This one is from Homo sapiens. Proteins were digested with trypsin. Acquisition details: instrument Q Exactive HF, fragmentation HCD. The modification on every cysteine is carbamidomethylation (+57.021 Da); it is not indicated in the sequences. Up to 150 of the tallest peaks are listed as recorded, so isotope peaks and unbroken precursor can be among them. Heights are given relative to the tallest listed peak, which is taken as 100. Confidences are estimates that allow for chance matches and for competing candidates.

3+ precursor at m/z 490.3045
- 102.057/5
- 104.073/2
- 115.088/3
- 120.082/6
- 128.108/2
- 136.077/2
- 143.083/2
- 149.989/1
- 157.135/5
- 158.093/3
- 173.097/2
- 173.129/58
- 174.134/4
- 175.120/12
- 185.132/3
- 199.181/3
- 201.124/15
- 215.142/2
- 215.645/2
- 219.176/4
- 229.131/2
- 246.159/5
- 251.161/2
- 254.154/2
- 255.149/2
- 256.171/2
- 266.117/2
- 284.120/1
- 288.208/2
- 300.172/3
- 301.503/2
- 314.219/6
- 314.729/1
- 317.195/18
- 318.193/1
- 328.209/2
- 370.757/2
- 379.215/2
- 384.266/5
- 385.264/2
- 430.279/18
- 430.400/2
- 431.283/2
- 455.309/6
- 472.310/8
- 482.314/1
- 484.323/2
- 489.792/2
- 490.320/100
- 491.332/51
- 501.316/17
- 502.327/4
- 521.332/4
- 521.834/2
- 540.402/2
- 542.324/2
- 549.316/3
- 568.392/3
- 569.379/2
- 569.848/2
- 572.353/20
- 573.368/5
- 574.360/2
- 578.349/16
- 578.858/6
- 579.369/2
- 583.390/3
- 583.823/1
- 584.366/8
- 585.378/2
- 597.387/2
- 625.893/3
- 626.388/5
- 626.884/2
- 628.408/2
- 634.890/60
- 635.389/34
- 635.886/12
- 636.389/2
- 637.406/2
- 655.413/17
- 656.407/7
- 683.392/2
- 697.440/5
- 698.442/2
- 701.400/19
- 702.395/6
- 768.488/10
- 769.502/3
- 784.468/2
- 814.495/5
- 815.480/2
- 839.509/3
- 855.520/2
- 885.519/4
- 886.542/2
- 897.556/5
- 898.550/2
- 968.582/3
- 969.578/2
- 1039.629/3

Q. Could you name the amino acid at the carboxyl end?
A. That is arginine (R).

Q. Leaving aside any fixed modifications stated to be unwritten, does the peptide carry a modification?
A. Yes, it has dimethylation on K5.

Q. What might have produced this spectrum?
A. SLLNK(+28.03)AIEAALAAR
ID confidence: 90%
Also possible: none

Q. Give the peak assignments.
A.
102.057	imm(E)
115.088	int(AA-CO)
143.083	int(AA)
158.093	y(1)-NH3
173.129	a(2)
174.134	a(2) 13C
175.120	y(1)
201.124	b(2)
215.645	y(4)++
229.131	y(2)-NH3
246.159	y(2)
251.161	y(5)++
300.172	y(3)-NH3
317.195	y(3)
328.209	b(6)++
430.279	y(4)
431.283	y(4) 13C
501.316	y(5)
521.332	y(10)++
521.834	y(10)++ 13C
572.353	y(6)
578.349	y(11)++
625.893	y(12)-H2O++
626.388	y(12)-NH3++
626.884	y(12)-NH3++ 13C
634.890	y(12)++
635.389	y(12)++ 13C
635.886	y(12)++ 13C2
636.389	y(12)++ 13C3
637.406	b(6)-H2O
655.413	b(6)
683.392	y(7)-H2O
701.400	y(7)
768.488	b(7)
814.495	y(8)
885.519	y(9)
897.556	b(8)
968.582	b(9)
969.578	b(9) 13C
1039.629	b(10)